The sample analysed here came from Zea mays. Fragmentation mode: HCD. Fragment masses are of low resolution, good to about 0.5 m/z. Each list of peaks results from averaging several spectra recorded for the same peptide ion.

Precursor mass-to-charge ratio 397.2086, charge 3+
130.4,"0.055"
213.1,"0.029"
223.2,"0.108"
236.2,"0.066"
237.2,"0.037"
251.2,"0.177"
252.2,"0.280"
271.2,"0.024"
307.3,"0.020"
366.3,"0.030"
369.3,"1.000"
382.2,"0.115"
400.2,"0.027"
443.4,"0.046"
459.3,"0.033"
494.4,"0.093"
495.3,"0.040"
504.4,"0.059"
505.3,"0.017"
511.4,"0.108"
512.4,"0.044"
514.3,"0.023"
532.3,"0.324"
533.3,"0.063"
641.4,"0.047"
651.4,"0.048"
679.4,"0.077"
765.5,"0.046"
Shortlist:
#1 RPDYFNHLK [high]
Modified residues: none
Chemical formula: C55H80N16O14
Assignments:
| m/z | ion |
|---|---|
| 236.2 | b2-H2O+ |
| 369.3 | b3+ |
| 494.4 | y4-NH3+ |
| 495.3 | y4-NH3+ 13C |
| 511.4 | y4+ |
| 512.4 | y4+ 13C |
| 514.3 | b4-H2O+ |
| 532.3 | b4+ |
| 533.3 | b4+ 13C |
| 641.4 | y5-NH3+ |
| 679.4 | b5+ |